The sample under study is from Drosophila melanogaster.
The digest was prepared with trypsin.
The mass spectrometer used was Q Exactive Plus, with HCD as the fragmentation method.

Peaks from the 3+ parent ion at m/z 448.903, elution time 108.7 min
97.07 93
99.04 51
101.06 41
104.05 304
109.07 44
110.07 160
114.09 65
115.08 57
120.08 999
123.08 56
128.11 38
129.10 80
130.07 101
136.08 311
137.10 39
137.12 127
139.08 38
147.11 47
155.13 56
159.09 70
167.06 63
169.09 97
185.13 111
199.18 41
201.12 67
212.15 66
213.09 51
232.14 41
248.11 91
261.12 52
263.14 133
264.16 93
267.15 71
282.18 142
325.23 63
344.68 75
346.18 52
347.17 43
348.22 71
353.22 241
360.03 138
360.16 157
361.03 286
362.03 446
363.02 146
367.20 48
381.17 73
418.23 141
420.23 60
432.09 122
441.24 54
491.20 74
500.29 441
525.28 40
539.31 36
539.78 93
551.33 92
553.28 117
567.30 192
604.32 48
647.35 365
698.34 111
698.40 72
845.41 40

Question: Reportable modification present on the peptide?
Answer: Yes, record a heavy SILAC label on K1 and a heavy SILAC label on R11.

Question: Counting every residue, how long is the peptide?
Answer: The peptide has 11 residues.

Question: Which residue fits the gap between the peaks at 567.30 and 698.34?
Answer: Between the peaks lies a gap of 131.04, matching methionine (M), for which the residue mass is 131.04.

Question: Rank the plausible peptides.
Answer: K[Label:13C(6)15N(2)]APDFMFFAPR[Label:13C(6)15N(4)], near certain, 99%

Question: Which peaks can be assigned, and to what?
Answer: 120.08: imm. F, 500.29: y(4), 647.35: y(5), 104.05: imm. M, 353.22: y(3), 567.30: b(5), 360.16: int. PDF, 282.18: y(2), 698.34: b(6), 185.13: y(1), 491.20: int. PDFM, 420.23: b(4), 845.41: b(7), 539.31: a(5)

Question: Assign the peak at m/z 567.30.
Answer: You are looking at b(5) at m/z 567.30, which corresponds to the first 5 residues (KAPDF), charge 1+.